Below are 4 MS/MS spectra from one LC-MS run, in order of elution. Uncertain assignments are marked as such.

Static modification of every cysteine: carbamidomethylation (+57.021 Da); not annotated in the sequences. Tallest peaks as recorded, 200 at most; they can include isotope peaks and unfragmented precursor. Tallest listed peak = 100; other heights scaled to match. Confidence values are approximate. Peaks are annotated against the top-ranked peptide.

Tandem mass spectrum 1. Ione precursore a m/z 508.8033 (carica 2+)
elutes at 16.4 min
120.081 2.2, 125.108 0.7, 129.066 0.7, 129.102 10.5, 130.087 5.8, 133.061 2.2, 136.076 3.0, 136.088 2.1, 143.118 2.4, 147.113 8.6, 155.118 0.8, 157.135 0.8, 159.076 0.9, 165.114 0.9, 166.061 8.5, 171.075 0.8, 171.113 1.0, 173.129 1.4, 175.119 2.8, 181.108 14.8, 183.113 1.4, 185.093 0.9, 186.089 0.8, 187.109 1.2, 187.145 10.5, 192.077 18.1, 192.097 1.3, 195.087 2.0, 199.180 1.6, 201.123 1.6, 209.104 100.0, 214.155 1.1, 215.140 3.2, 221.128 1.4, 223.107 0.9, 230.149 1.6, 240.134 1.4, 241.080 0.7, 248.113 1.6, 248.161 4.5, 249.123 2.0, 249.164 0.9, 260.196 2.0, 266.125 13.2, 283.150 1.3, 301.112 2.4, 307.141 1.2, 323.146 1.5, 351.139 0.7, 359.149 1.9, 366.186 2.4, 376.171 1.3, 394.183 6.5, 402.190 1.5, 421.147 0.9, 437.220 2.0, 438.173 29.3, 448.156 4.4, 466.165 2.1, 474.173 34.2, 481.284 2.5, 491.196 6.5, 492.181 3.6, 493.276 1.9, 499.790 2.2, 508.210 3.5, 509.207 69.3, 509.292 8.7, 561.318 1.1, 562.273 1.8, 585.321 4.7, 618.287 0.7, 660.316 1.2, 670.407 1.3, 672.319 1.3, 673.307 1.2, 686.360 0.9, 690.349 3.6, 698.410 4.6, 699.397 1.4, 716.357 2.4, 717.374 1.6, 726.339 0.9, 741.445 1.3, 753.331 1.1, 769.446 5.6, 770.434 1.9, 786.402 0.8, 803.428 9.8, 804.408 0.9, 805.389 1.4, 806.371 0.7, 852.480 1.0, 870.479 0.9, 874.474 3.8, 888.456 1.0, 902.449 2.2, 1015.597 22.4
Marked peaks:
- y(1) +K, 147.11
- y(2) +T, 248.16
- y(5) +ELA, 561.32
- b(2) +K(me)A, 214.16
- b(5) +LEE, 585.32
- b(6) +L, 698.41
- b(7) +A, 769.45
- y(1)-H2O, 129.10
- y(1)-NH3, 130.09
- y(2)-H2O, 230.15
- b(8)-H2O, 852.48
- y(2) M+1, 249.16
Possible identities: {"K(me)ALEELATK": "low, 40%"}

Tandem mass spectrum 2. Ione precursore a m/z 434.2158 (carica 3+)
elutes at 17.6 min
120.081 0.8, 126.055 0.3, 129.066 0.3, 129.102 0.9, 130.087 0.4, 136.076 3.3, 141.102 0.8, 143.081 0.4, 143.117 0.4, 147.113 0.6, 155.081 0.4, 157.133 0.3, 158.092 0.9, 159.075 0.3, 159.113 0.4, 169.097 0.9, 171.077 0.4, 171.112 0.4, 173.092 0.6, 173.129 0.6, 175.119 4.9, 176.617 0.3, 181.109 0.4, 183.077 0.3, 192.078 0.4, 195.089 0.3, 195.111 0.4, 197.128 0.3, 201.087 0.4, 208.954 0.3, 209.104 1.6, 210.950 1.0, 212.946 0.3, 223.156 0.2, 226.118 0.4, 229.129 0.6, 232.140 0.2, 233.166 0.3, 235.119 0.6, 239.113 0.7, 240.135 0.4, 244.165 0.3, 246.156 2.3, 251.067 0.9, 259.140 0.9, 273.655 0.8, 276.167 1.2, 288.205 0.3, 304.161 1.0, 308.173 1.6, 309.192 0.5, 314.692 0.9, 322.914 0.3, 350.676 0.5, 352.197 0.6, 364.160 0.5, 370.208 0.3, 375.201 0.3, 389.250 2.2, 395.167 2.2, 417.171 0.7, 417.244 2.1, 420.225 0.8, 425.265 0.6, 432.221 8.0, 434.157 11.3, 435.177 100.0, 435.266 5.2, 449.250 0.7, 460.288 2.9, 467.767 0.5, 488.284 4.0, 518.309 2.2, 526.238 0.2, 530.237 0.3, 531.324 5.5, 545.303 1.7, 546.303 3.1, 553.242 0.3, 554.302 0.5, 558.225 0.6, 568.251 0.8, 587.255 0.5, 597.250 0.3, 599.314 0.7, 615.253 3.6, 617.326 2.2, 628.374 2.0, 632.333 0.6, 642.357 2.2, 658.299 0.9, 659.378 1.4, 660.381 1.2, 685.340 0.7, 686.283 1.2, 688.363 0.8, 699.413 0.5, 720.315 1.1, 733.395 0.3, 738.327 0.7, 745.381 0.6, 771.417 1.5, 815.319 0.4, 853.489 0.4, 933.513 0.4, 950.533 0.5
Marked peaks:
- y(1) +R, 175.12
- y(2) +A, 246.16
- y(3) +Q(deam), 375.20
- y(4) +G, 432.22
- y(5) +L, 545.30
- y(6) +S, 632.33
- y(7) +T, 733.40
- b(2) +VA, 171.11
- b(3) +H, 308.17
- b(5) +ME, 568.25
- y(1)-NH3, 158.09
- y(2)-NH3, 229.13
- b(7)-H2O, 738.33
- a(2), 143.12
Possible identities: {"VAHMETSLGQ(deam)AR": "very high, 99%"}
Calculated mass: 1299.6241 Da; Share of listed intensity explained: 11%; Backbone bonds with an ion: 9 of 11; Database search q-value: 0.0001; Protein: Nestin (NES, P48681); Residues whose order the peaks leave open: V1-A2, M4-E5

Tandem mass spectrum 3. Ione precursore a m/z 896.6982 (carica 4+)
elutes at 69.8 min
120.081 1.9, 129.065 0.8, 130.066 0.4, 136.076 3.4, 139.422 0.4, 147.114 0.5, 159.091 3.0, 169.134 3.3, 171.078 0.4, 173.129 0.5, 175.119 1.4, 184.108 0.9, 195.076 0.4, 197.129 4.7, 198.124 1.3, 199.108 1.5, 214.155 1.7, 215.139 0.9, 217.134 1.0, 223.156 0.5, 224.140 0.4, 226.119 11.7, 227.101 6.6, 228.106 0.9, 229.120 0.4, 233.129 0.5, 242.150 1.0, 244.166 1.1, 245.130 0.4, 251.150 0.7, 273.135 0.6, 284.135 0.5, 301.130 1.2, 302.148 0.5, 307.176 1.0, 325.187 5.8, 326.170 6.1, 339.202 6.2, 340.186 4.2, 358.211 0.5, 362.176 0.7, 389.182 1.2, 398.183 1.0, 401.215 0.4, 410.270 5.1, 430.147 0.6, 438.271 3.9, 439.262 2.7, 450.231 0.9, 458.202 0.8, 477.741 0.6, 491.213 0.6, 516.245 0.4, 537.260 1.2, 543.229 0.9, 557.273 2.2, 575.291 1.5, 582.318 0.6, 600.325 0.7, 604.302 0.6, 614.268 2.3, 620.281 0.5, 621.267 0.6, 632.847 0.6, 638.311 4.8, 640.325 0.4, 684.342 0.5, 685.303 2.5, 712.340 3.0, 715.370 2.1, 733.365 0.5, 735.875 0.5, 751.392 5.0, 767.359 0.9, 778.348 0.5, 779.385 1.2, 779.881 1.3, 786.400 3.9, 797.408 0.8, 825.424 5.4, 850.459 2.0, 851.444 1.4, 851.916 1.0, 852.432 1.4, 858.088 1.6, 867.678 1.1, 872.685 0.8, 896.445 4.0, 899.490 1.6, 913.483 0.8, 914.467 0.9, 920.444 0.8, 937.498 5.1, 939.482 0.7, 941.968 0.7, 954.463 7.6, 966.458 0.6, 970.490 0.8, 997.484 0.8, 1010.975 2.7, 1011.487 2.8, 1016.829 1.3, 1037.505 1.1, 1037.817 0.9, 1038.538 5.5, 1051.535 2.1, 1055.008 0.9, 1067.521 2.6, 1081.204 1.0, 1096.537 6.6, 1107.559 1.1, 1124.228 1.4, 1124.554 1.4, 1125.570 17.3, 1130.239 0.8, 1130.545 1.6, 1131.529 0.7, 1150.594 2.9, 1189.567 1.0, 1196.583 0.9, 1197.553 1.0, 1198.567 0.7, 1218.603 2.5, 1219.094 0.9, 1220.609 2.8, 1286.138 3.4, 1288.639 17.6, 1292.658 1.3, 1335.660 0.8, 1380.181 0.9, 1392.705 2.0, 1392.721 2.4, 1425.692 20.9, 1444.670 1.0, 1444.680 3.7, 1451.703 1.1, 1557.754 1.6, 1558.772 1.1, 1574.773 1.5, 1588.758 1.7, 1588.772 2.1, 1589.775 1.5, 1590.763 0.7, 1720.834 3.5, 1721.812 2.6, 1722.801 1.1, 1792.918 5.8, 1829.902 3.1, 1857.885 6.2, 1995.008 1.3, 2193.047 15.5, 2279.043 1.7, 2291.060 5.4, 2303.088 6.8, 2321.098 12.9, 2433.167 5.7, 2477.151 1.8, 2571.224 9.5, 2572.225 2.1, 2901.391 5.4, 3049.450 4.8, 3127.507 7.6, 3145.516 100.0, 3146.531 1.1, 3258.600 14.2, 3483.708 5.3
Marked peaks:
- y(1) +R, 175.12
- y(4) +SST, 450.23
- y(5) +S, 537.26
- y(6) +T, 638.31
- y(7) +I, 751.39
- y(8) +V, 850.46
- y(9) +S, 937.50
- y(10) +T, 1038.54
- y(11) +S, 1125.57
- y(12) +Y, 1288.64
- y(13) +H, 1425.69
- y(14) +Y, 1588.76
- y(17)++ +TEL, 966.46
- y(19)++ +PY, 1096.54
- y(20) +E, 2321.10
- y(22) +HI, 2571.22
- y(22)++, 1286.14
- y(23)++ +V, 1335.66
- y(26) +GSS, 2901.39
- y(27)+++ +F, 1016.83
- y(28) +P, 3145.52
- y(29) +I, 3258.60
- y(31) +PQ, 3483.71
- b(2) +VP, 197.13
- b(3) +Q, 325.19
- b(4) +I, 438.27
- b(9), 913.48
- b(18), 1995.01
- y(11)-H2O, 1107.56
- y(20)-H2O, 2303.09
- y(28)-H2O, 3127.51
- b(3)-H2O, 307.18
- b(21)-H2O++, 1220.61
- a(2), 169.13
- p++++, 896.45
- internal PQ-CO, 198.12
- internal EP-CO, 199.11
- internal QI-CO, 214.16
- internal IT, 215.14
- internal PF-CO, 217.13
- internal HI-CO, 223.16
- internal PQ, 226.12
- internal EP, 227.10
- internal QI, 242.15
- internal PF, 245.13
- internal HI, 251.15
- internal YH-CO, 273.14
- internal YH, 301.13
- internal PFG, 302.15
- internal PQI, 339.20
- internal IEP, 340.19
- internal IPF, 358.21
- internal PFGS, 389.18
- internal EPYT, 491.21
- internal PYTEL, 604.30
- internal PYTELY, 767.36
- Imm-F, 120.08
- Imm-Y, 136.08
- internal EP M+1, 228.11
- y(22) M+1, 2572.23
- y(28) M+1, 3146.53
Possible identities: {"VPQIPFGSSVHIEPYTELYHYSTSVITSSSTR isolated at M+1": "low, 40%", "VPQ(deam)IPFGSSVHIEPYTELYHYSTSVITSSSTR": "very low, 35%"}

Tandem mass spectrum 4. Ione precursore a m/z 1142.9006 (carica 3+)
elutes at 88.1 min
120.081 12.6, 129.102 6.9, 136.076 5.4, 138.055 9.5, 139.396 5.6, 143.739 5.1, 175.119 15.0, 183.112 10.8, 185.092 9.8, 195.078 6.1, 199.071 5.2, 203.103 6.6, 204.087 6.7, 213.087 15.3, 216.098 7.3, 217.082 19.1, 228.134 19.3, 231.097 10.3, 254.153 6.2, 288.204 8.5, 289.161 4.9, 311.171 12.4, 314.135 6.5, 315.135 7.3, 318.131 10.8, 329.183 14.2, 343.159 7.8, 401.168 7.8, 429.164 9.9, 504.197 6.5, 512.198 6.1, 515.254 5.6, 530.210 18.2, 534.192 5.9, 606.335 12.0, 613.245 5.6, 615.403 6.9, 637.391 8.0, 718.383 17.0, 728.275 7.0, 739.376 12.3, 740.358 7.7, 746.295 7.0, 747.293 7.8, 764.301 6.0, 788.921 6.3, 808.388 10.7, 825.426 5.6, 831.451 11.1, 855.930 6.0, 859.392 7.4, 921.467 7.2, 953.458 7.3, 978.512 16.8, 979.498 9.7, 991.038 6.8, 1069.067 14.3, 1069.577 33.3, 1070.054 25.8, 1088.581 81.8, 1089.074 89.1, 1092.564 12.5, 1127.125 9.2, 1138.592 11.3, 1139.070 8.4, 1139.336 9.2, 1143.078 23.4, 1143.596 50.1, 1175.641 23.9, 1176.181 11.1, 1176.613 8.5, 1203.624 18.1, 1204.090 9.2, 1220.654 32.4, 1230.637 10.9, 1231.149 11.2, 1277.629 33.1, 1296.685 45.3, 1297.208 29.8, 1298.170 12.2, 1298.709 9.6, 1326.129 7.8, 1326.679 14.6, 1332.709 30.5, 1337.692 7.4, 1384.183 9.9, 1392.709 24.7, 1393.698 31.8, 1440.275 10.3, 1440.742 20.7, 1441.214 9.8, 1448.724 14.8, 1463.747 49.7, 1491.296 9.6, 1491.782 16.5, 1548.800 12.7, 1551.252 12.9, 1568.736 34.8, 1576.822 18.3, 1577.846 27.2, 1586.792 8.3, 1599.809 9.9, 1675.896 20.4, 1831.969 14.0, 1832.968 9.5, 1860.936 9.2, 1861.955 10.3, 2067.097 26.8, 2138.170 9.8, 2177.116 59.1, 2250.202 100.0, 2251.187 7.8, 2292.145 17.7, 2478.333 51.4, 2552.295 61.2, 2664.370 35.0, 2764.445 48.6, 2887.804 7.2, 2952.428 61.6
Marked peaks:
- y(1) +R, 175.12
- y(2) +L, 288.20
- y(6), 718.38
- y(7) +I, 831.45
- y(8) +F, 978.51
- y(9) +N, 1092.56
- y(10) +K, 1220.65
- y(12) +GD, 1392.71
- y(13) +A, 1463.75
- y(14) +L, 1576.82
- y(14)++, 788.92
- y(15) +V, 1675.90
- y(16) +K(fo), 1831.97
- y(19)++ +ASF, 1069.07
- y(20) +I, 2250.20
- y(23)++ +DQV, 1296.69
- y(25) +TA, 2764.45
- b(2) +ET, 231.10
- b(7), 764.30
- b(27)++, 1441.21
- y(10)-NH3, 1203.62
- y(22)-NH3++, 1230.64
- b(2)-H2O, 213.09
- b(3)-H2O, 314.14
- b(4)-H2O, 429.16
- b(5)-H2O, 530.21
- b(7)-H2O, 746.30
- a(2), 203.10
- internal TTD, 318.13
- internal DQV, 343.16
- Imm-F, 120.08
- y(19)++ M+1, 1069.58
- y(22)-NH3++ M+1, 1231.15
- y(16) M+1, 1832.97
- y(20) M+1, 2251.19
Possible identities: {"ETTDTDTADQVIASFK(fo)VLAGDKNFITAEELR": "moderate, 80%", "ETTDTDTADQVIAS(fo)FKVLAGDKNFITAEELR": "very low, 5%"}
Protein: Alpha-actinin-4 (ACTN4, O43707)

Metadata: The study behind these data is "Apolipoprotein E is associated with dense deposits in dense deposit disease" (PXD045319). Species of origin: Homo sapiens. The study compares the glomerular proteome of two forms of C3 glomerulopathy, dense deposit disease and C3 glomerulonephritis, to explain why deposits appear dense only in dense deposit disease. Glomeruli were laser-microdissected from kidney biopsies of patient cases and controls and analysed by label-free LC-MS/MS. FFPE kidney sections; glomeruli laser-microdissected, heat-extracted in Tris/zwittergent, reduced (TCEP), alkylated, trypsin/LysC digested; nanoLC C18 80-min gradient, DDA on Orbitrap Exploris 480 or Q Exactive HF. Sample details: material: laser-microdissected glomeruli (FFPE kidney biopsy). The digestion used trypsin.